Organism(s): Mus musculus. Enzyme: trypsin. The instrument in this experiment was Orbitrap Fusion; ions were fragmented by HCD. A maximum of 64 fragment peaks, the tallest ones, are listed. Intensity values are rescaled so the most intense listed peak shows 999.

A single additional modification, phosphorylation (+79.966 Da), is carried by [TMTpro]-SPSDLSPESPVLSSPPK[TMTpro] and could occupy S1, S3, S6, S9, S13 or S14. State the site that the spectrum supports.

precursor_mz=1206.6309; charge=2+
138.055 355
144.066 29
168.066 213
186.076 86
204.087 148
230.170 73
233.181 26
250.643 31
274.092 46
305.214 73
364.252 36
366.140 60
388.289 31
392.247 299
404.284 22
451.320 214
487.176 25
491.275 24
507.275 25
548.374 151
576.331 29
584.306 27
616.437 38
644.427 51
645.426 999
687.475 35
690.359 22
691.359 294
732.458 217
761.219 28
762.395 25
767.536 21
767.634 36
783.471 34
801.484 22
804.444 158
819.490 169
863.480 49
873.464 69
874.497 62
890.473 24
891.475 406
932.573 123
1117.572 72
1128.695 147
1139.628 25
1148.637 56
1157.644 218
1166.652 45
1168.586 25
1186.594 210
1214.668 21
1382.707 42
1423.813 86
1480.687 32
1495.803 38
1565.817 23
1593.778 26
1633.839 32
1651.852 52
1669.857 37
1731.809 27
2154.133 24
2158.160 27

[TMTpro]-SPSDLSPES[Phospho]PVLSSPPK[TMTpro], with S9 as the site. On the basis of b6 at 891.475 and b8 at 1117.572, the site that fits is S9, not S6. Localization to S9 is in line with y5 at 819.490, y6 at 932.573 and y8 at 1128.695; localization to S13 is not. ion(s): y4 at 732.458, y5 at 819.490 and y8 at 1128.695 | fits: S9 | does not fit: S14.

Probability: 0.99
Labelled peaks: 451.32 (y1), 548.37 (y2), 645.43 (y3), 732.46 (y4), 819.49 (y5), 932.57 (y6), 1128.70 (y8), 392.25 (b1), 576.33 (b3), 691.36 (b4), 804.44 (b5), 891.48 (b6), 1117.57 (b8), 1480.69 (b11), 1593.78 (b12), 801.48 (y5-18), 1423.81 (y11-98), 873.46 (b6-18), 1186.59 (b9-98), 1382.71 (b11-98), 1495.80 (b12-98), 1669.86 (b14-98), 364.25 (a1), 863.48 (a6), 1157.64 (parent-98^2), 305.21 (cleaved tag)